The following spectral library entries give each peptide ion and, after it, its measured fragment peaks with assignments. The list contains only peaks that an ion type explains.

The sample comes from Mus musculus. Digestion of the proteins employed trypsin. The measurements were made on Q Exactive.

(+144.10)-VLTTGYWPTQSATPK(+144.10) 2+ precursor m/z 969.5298
#1 136.076: 58 [imm. Y]
#2 145.108: 340 [intact tag]
#3 159.092: 84 [imm. W]
#4 181.097: 31 [internal PT-H2O]
#5 199.107: 44 [internal PT]
#6 216.097: 23 [internal QS]
#7 216.182: 108 [a_1]
#8 230.113: 23 [internal TQ]
#9 244.178: 218 [b_1]
#10 291.215: 332 [y_1]
#11 309.156: 66 [internal PTQ-H2O]
#12 327.166: 79 [internal PTQ]
#13 350.149: 34 [internal YW]
#14 357.262: 133 [b_2]
#15 370.257: 30 [y_2-H2O]
#16 388.267: 999 [y_2]
#17 414.198: 53 [internal PTQS]
#18 440.299: 191 [b_3-H2O]
#19 458.309: 89 [b_3]
#20 471.304: 37 [y_3-H2O]
#21 485.233: 26 [internal PTQSA]
#22 489.315: 93 [y_3]
#23 541.347: 68 [b_4-H2O]
#24 559.356: 52 [b_4]
#25 586.284: 39 [internal PTQSAT]
#26 598.368: 222 [b_5-H2O]
#27 616.379: 245 [b_5]
#28 629.376: 26 [y_5-H2O]
#29 647.383: 57 [y_5]
#30 751.447: 213 [a_6]
#31 779.445: 156 [b_6]
#32 876.497: 24 [y_7]
#33 937.525: 29 [a_7]
#34 955.534: 43 [y_8-H2O]
#35 965.522: 36 [b_7]
#36 973.545: 123 [y_8]
Chance of being right: 99%

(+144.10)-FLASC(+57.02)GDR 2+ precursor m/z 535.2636
#1 112.087: 60 [imm. R-NH3]
#2 120.081: 52 [imm. F]
#3 133.043: 58 [imm. C(cam)]
#4 145.108: 522 [intact tag]
#5 158.092: 149 [y_1-NH3]
#6 175.119: 909 [y_1]
#7 248.070: 48 [internal SC(+57.02)]
#8 264.183: 169 [a_1]
#9 273.119: 60 [y_2-NH3]
#10 292.177: 377 [b_1]
#11 330.141: 109 [y_3-NH3]
#12 333.086: 79 [internal C(+57.02)GD]
#13 347.167: 55 [y_3]
#14 405.261: 149 [b_2]
#15 420.118: 54 [internal SC(+57.02)GD]
#16 476.298: 163 [b_3]
#17 490.171: 136 [y_4-NH3]
#18 507.198: 81 [y_4]
#19 545.323: 407 [b_4-H2O]
#20 563.331: 63 [b_4]
#21 577.202: 104 [y_5-NH3]
#22 594.230: 336 [y_5]
#23 648.241: 49 [y_6-NH3]
#24 665.267: 676 [y_6]
#25 760.339: 41 [y_7-H2O]
#26 778.351: 999 [y_7]
#27 895.410: 72 [b_7]
Chance of being right: 99%

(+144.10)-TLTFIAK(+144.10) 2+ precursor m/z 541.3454
#1 120.081: 130 [imm. F]
#2 145.108: 222 [intact tag]
#3 187.144: 35 [internal LT-CO]
#4 215.139: 60 [internal LT]
#5 218.161: 310 [a_1]
#6 221.128: 62 [internal TF-CO]
#7 233.164: 47 [internal FI-CO]
#8 246.157: 354 [b_1]
#9 249.123: 94 [internal TF]
#10 261.160: 29 [internal FI]
#11 291.215: 805 [y_1]
#12 331.248: 45 [a_2]
#13 344.197: 66 [internal LTF-H2O]
#14 359.241: 132 [b_2]
#15 362.208: 58 [internal LTF]
#16 362.252: 999 [y_2]
#17 432.294: 44 [a_3]
#18 442.278: 344 [b_3-H2O]
#19 460.289: 156 [b_3]
#20 475.336: 476 [y_3]
#21 532.342: 87 [parent-H2O²⁺]
#22 579.361: 105 [a_4]
#23 589.347: 156 [b_4-H2O]
#24 607.358: 177 [b_4]
#25 622.405: 392 [y_4]
#26 705.440: 30 [y_5-H2O]
#27 720.441: 79 [b_5]
#28 723.453: 467 [y_5]
#29 818.523: 31 [y_6-H2O]
#30 836.536: 275 [y_6]
Chance of being right: 99%

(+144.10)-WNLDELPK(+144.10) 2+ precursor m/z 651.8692
#1 145.108: 265 [intact tag]
#2 159.092: 40 [imm. W]
#3 291.214: 497 [y_1]
#4 331.188: 105 [b_1]
#5 388.267: 999 [y_2]
#6 445.230: 119 [b_2]
#7 472.203: 36 [internal NLDE]
#8 501.350: 99 [y_3]
#9 530.322: 49 [a_3]
#10 558.315: 80 [b_3]
#11 612.384: 55 [y_4-H2O]
#12 630.397: 60 [y_4]
#13 673.342: 171 [b_4]
#14 745.420: 52 [y_5]
#15 802.385: 156 [b_5]
#16 858.507: 39 [y_6]
#17 915.464: 56 [b_6]
#18 972.549: 54 [y_7]
Chance of being right: 99%